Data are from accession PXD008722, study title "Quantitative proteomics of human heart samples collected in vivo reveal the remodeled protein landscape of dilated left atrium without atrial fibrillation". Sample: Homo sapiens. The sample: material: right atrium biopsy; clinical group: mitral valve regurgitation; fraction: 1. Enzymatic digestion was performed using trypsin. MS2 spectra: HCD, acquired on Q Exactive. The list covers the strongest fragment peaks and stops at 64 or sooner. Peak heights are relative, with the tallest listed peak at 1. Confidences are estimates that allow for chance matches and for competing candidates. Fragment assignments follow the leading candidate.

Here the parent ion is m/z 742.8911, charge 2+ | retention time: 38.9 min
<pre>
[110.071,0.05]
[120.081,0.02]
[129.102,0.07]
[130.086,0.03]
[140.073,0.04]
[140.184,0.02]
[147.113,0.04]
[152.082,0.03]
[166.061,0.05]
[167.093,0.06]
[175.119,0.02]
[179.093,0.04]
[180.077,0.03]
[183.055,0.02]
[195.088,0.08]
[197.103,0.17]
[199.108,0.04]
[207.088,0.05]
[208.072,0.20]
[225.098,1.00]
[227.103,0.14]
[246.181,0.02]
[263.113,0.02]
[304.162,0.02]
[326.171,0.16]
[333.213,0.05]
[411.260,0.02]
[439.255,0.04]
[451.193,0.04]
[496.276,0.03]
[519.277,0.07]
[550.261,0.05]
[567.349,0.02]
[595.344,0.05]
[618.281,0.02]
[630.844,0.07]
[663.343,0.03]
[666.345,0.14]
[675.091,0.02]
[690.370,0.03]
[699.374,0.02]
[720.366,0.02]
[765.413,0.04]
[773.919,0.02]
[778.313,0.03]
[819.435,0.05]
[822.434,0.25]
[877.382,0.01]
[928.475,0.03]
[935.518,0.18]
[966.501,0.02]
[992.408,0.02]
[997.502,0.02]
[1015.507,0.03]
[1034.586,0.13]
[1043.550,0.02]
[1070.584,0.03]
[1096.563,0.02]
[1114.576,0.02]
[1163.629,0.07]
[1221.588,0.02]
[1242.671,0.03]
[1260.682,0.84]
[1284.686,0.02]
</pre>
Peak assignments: 110.07 immonium H, 120.08 immonium F, 129.10 y1-H2O, 130.09 y1-NH3, 147.11 y1, 197.10 a2, 199.11 internal PE-CO, 207.09 b2-H2O, 225.10 b2, 227.10 internal PE, 246.18 y2, 326.17 internal PEV, 333.21 y3, 439.26 internal PEVI, 451.19 b4, 496.28 internal PEVIG, 519.28 y5, 550.26 b5, 595.34 internal PEVIGV, 630.84 y12++, 663.34 b6, 666.35 y6, 690.37 y13-H2O++, 699.37 y13++, 720.37 b7, 765.41 y7, 819.44 b8, 822.43 y8, 935.52 y9, 966.50 b9, 1034.59 y10, 1163.63 y11, 1221.59 b12-H2O, 1242.67 y12-H2O, 1260.68 y12
Top candidate: SHPEVIGVFGESVK (almost certain, 99%)
Modified residues: none
Formula: C67H105N17O21
Monoisotopic mass: 1483.7671 Da
Precursor mass error: +0.4 ppm
Share of listed intensity explained: 80%
Bond coverage: 12 of 13
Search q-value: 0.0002
Protein's organism: Homo sapiens